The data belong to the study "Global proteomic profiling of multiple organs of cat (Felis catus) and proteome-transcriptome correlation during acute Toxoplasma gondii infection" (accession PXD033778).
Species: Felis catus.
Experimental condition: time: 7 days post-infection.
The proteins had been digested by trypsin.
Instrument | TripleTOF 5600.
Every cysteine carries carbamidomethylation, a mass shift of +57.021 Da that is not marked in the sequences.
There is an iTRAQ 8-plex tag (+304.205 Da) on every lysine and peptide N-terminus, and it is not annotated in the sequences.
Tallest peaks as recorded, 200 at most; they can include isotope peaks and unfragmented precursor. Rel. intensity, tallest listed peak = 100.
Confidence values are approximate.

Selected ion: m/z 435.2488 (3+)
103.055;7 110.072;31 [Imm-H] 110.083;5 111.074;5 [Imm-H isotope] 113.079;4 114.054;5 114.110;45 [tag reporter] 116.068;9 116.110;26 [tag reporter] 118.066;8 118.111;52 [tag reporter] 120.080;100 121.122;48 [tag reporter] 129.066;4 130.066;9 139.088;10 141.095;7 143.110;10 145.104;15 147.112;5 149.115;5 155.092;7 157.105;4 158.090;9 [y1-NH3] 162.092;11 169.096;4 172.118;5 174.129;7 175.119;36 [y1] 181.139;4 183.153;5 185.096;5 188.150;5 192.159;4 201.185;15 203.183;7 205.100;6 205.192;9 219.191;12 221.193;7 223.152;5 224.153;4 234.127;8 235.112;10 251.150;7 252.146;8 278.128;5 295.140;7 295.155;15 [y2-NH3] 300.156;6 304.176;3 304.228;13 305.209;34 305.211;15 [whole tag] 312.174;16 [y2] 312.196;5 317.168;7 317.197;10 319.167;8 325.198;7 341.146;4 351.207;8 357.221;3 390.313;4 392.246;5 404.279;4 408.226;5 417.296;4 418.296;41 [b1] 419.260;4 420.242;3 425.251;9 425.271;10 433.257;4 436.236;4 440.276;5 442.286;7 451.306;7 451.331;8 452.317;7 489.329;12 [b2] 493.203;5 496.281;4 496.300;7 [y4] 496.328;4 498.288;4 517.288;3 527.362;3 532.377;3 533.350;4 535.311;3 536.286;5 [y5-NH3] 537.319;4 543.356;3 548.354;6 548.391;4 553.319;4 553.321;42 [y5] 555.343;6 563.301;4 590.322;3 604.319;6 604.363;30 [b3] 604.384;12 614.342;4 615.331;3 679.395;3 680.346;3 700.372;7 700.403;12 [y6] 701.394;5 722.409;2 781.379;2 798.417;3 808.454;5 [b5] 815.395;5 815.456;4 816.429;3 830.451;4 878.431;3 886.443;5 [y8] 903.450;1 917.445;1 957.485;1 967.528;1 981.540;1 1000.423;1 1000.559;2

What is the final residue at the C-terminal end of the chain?
Arginine, i.e. R.

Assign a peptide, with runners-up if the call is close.
LADFGALHR [high]

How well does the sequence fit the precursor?
The calculated m/z is 435.2523, so the error is -8.1 ppm.

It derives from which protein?
threonine--tRNA ligase (TARS2, A0ABI7ZS21), residues 416 to 424.